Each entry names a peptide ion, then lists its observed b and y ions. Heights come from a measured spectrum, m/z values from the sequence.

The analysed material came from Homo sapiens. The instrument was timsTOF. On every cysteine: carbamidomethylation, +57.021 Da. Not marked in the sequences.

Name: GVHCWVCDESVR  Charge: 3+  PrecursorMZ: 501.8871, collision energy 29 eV
274.187 22 y2
294.156 27 b3
361.219 38 y3
370.171 30 b6++
383.163 75 y6++
454.187 28 b4
490.262 50 y4
507.700 36 b8++
605.289 85 y5
640.266 79 b5
723.816 27 y11++
739.334 31 b6
765.320 100 y6
864.388 35 y7
899.365 11 b7

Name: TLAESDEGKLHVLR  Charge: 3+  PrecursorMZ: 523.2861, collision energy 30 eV
215.139 18 b2
288.203 15 y2
387.271 31 y3
466.222 19 b9++
522.764 13 b10++
524.330 27 y4
533.804 34 y9++
577.320 24 y10++
637.414 41 y5
641.841 30 y11++
677.360 100 y12++
733.902 20 y13++
765.509 18 y6
822.531 53 y7
931.437 14 b9
951.573 18 y8
1066.600 16 y9
1153.632 3 y10

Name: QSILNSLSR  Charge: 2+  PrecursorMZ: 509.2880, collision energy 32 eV
262.151 22 y2
329.182 18 b3
375.235 16 y3
462.267 25 y4
576.310 86 y5
689.394 100 y6
802.478 60 y7
843.457 19 b8
889.510 38 y8

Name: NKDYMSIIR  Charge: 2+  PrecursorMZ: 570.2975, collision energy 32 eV
243.145 42 b2
288.203 57 y2
358.172 80 b3
401.287 16 y3
488.319 81 y4
521.235 43 b4
619.360 50 y5
782.423 44 y6
897.450 100 y7
1025.545 15 y8

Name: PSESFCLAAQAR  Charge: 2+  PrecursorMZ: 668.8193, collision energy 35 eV
445.252 74 y4
516.289 93 y5
629.373 75 y6
708.266 62 b6
789.404 100 y7
1023.504 20 y9
1152.547 70 y10
1239.579 21 y11

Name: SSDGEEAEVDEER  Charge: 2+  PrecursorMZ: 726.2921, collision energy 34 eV
433.204 100 y3
476.162 74 b5
548.231 88 y4
605.205 71 b6
647.299 57 y5
676.242 49 b7
776.342 79 y6
805.285 50 b8
847.379 56 y7
976.422 23 y8
1105.464 42 y9
1162.486 48 y10

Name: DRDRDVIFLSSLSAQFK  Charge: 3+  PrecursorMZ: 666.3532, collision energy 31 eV
294.181 44 y2
329.649 58 b5++
387.162 75 b3
422.240 64 y3
435.725 84 b7++
565.801 83 b9++
580.309 46 y5
652.833 57 b11++
709.375 70 b12++
752.891 54 b13++
788.410 100 b14++
852.439 50 b15++
867.457 33 y8

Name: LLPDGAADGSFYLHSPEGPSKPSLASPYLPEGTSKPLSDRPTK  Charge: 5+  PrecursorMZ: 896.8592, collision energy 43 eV
345.213 100 y3
501.314 82 y4
615.346 72 y11++
643.857 79 y12++
756.904 70 y14++
810.399 63 b9
816.457 97 y7
821.399 77 b16++
894.978 19 y16++
897.431 71 b10
913.510 76 y8
1022.539 41 y19++
1041.605 69 y9
1122.597 69 y21++
1128.637 56 y10
1171.124 60 y22++
1286.706 58 y12
1512.802 74 y14

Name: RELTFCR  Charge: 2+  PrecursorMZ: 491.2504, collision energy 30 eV
286.151 44 b2
482.218 23 y3
500.283 100 b4
583.266 60 y4
647.351 31 b5
696.350 14 y5
807.382 39 b6
825.392 12 y6

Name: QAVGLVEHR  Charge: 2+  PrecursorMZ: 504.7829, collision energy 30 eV
299.171 31 b3
312.178 78 y2
441.220 38 y3
540.289 63 y4
653.373 25 y5
710.394 100 y6
809.463 78 y7
880.500 29 y8

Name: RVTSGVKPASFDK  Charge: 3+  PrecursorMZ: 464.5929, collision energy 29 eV
332.669 100 y6++
357.224 44 b3
409.208 50 y3
413.251 54 b8++
448.769 60 b9++
496.240 25 y4
501.278 30 b5
567.277 44 y5
600.346 79 b6
623.333 92 b12++
664.330 50 y6
728.441 46 b7
792.425 46 y7

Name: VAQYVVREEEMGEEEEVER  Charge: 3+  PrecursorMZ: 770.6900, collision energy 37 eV
299.171 43 b3
304.162 32 y2
403.230 24 y3
462.235 73 b4
532.273 55 y4
554.235 84 y9++
660.372 32 b6
661.315 44 y5
696.335 60 b12++
790.358 76 y6
825.849 27 y13++
875.383 100 y14++
919.400 35 y7
924.918 59 y15++
945.515 79 b8
976.422 38 y8
1006.449 65 y16++
1070.479 40 y17++
1074.558 26 b9
1105.997 21 y18++
1107.462 6 y9
1203.600 48 b10
1334.641 45 b11
1391.662 35 b12